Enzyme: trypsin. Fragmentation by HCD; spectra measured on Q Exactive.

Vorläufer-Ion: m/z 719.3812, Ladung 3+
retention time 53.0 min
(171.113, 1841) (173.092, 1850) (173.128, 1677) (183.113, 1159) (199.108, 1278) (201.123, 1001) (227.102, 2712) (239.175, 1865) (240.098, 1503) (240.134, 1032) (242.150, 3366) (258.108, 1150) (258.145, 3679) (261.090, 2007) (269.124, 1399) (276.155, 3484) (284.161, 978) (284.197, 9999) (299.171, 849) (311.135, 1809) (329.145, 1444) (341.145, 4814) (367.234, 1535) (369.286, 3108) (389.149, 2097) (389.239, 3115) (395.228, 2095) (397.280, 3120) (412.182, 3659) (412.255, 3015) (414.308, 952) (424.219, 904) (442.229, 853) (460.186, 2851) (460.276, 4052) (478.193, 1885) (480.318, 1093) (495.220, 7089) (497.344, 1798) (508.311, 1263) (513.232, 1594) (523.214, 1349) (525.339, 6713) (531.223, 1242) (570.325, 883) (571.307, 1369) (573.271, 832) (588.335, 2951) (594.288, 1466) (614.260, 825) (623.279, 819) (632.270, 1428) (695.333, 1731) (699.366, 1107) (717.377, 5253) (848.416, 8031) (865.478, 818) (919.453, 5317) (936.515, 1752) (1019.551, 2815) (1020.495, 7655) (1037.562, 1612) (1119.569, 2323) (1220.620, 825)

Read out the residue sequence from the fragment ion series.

Precursor m/z 719.3812 at 3+ works out to 2155.122 Da neutral mass.

y ladder, read from the C-terminal end, beginning with water plus a proton (19.018):
y2 276.155: +257.137 = a gap, perhaps E + K, or R + T
y3 389.239: +113.084 = L/I
y4 460.276: +71.037 = A
y5 588.335: +128.059 = Q
y6 717.377: +129.042 = E
y7 848.416: +131.039 = M
y8 919.453: +71.037 = A
y9 1020.495: +101.042 = T
y10 1119.569: +99.074 = V
y11 1220.620: +101.051 = T
End of the y ladder to MH+: 935.51 = residues not identified by this step

b series, N-terminal end first, starting from the mass of a proton (1.007):
b2 171.113: +170.106 = a gap, perhaps A + V, or G + L/I
b3 284.197: +113.084 = L/I
b4 397.280: +113.083 = L/I
b5 525.339: +128.059 = Q
b 865.478: +340.139 = residues not identified by this step
b 936.515: +71.037 = A
b 1037.562: +101.047 = T

These singly charged ions give only part of the sequence: <gap 170.106>LLQ<gap 340.139>ATVTAMEQAL<gap 257.137>. I and L are not distinguished.

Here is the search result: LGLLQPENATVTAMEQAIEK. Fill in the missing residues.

170.106 = LG (calculated 170.106)
340.139 = PEN (calculated 340.138)
257.137 = EK (calculated 257.138)
Total: 2155.119 Da calculated, 2155.122 Da from the precursor.

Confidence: 99%
Ion assignments: y2 = 276.155; y3 = 389.239; y4 = 460.276; y5 = 588.335; y6 = 717.377; y7 = 848.416; y8 = 919.453; y9 = 1020.495; y10 = 1119.569; y11 = 1220.620; b2 = 171.113; b3 = 284.197; b4 = 397.280; b5 = 525.339; b8 = 865.478; b9 = 936.515; b10 = 1037.562; y2-H2O = 258.145; y5-H2O = 570.325; y5-NH3 = 571.307; y6-H2O = 699.366; b5-NH3 = 508.311; b10-H2O = 1019.551; a4 = 369.286; a5 = 497.344; internal AT = 173.092; internal TV-CO = 173.128; internal TV-H2O = 183.113; internal PE-CO = 199.108; internal TV = 201.123; internal PE = 227.102; internal EQ-H2O = 240.098; internal LQ = 242.150; internal EQ = 258.108; internal ME = 261.090; internal EQA-H2O = 311.135; internal EQA = 329.145; internal PEN = 341.145; internal MEQ = 389.149; internal PENA = 412.182; internal GLLQ = 412.255; internal EQAI = 442.229; internal AMEQ = 460.186; internal PENAT = 513.232